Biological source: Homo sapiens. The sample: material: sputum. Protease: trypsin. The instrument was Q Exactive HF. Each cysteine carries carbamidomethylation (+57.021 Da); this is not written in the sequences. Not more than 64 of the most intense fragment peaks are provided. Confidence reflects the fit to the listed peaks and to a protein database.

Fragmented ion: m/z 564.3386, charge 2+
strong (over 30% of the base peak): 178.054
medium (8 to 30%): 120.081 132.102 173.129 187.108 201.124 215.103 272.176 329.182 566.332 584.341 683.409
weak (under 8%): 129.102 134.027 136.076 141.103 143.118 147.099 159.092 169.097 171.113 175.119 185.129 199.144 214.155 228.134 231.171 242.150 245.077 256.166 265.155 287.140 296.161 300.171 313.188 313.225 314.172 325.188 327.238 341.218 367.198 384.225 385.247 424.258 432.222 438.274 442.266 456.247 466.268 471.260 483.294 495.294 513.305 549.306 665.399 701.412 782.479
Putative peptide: TVQIAAVVDVI
Certainty: confident, 99%
Lower-ranked matches: -
Precursor mass error: +2.5 ppm | Share of listed intensity explained: 39% | Bonds covered: 9 of 10 | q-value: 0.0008 | Source protein: Prolactin-inducible protein (PIP, P12273) | Location: 107-117 | Species: Homo sapiens | Measured neutral mass: 1126.663 Da | Cleavage: one end was not made by the enzyme | Order taken from the database: T1-V2
Peaks accounted for: 132.102 is y1, 173.129 is a2, 201.124 is b2, 231.171 is y2, 242.150 is internal AAV, 256.166 is internal IAA, 313.188 is internal QIA, 314.172 is internal VVD, 329.182 is b3, 341.218 is internal VQI, 384.225 is internal QIAA, 424.258 is b4-H2O, 442.266 is b4, 495.294 is b5-H2O, 513.305 is b5, 566.332 is b6-H2O, 584.341 is b6, 665.399 is b7-H2O, 683.409 is b7, 782.479 is b8